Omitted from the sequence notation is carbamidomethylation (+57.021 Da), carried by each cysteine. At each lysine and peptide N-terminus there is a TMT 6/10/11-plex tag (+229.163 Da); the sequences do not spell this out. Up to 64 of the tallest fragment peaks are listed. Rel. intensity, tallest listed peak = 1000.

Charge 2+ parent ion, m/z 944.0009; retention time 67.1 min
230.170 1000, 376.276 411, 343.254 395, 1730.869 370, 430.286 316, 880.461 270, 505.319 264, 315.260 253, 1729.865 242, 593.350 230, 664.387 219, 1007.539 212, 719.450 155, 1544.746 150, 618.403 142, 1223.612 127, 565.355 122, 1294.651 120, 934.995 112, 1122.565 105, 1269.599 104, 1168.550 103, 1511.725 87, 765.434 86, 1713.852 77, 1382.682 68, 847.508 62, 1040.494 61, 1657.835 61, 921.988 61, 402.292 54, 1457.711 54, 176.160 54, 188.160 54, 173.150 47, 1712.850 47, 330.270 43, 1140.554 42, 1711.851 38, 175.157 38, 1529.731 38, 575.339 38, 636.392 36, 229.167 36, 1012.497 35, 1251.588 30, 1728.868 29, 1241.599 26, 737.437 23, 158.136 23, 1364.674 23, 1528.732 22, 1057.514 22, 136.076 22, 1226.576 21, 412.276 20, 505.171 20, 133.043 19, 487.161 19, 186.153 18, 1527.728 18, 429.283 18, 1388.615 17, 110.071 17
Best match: LSYATDCQTIEK
Match confidence: secure
Modified residues: only the fixed ones | Molecular formula: C76[13C]8H137N17[15N]2O27S | Backbone bonds with an ion: 11 of 11 | Organism: Synechococcus elongatus | Neutral mass: 1885.987 Da
Annotated peaks: {"y1 +K": 376.276, "y2 +E": 505.319, "y3 +I": 618.403, "y4 +T": 719.450, "y5 +Q": 847.508, "y6 +C": 1007.539, "y7 +D": 1122.565, "y8 +T": 1223.612, "y9 +A": 1294.651, "y10 +Y": 1457.711, "y11 +S": 1544.746, "b1 +L": 343.254, "b2 +S": 430.286, "b3 +Y": 593.350, "b4 +A": 664.387, "b5 +T": 765.434, "b6 +D": 880.461, "b7 +C": 1040.494, "b8 +Q": 1168.550, "b9 +T": 1269.599, "b10 +I": 1382.682, "b11 +E": 1511.725, "y11-NH3": 1527.728, "b2-H2O": 412.276, "b3-H2O": 575.339, "b9-H2O": 1251.588, "b10-H2O": 1364.674, "a1": 315.260, "a2": 402.292, "a3": 565.355, "a4": 636.392, "a5": 737.437, "a7": 1012.497, "a8": 1140.554, "a9": 1241.599, "p-H2O++": 934.995, "int. TDCQ": 505.171, "immonium C(cam)": 133.043, "immonium Y": 136.076, "cleaved tag": 230.170, "y11-NH3 13C": 1528.732, "y11-NH3 13C2": 1529.731}

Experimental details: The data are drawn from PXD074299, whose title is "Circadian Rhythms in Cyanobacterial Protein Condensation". Organism: Synechococcus elongatus PCC 7942 = FACHB-805. Conditions of this sample: strain: PCC 7942; time: dawn; extract: insoluble pellet fraction. Cleaved with trypsin. MS instrument: Orbitrap Fusion Lumos | fragmentation: HCD.